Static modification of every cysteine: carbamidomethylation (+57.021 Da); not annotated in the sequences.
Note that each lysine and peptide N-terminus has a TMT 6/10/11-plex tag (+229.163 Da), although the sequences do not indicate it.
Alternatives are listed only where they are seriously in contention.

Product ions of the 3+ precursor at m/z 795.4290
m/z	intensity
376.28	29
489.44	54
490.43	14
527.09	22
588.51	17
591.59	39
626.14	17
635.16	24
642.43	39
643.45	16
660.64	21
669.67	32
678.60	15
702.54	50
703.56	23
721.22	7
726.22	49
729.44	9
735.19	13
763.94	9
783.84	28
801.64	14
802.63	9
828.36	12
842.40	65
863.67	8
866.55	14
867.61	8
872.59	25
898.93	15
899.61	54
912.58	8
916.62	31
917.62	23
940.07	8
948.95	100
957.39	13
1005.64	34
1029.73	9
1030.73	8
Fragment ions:
y1 +K: 376.28
y2 +L: 489.44
y3 +V: 588.51
y4 +N: 702.54
y5 +V: 801.64
y6 +D: 916.62
y7 +L: 1029.73
y13++: 828.36
b4: 642.43
b5 +S: 729.44
b6 +H: 866.55
b8++ +GE: 527.09
b9++ +E: 591.59
b10++ +S: 635.16
b11++ +S: 678.60
b12++ +L: 735.19
b14++ +DV: 842.40
b15++ +N: 898.93
b16++ +V: 948.95
y2 M+1: 490.43
b4 M+1: 643.45
y4 M+1: 703.56
y5 M+1: 802.63
b6 M+1: 867.61
y6 M+1: 917.62
y7 M+1: 1030.73
Top candidate: SPLDSHGEESSLDVNVLK, secure, 99%
Modified residues: only the fixed ones | Formula: C97[13C]8H172N24[15N]2O36 | Calculated mass: 2383.2637 Da | Share of listed intensity explained: 68% | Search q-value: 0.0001 | Species: Homo sapiens | Order taken from the database: S1-D4, G7-E8

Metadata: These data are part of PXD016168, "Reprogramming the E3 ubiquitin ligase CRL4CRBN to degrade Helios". The sample was taken from Homo sapiens. Sample conditions: run type: fraction series; strain: Jurkat; material: cells; health: T-cell acute lymphoblastic leukemia cell line; time: 4 hours; tmt channels: vehicle (DMSO) x3, ALV1 1 µM, ALV2 1 µM; fraction: 11. The digestion used trypsin. Note that the data were acquired on Orbitrap Fusion Lumos with CID fragmentation. The fragment scans are low resolution (about ±0.5 m/z).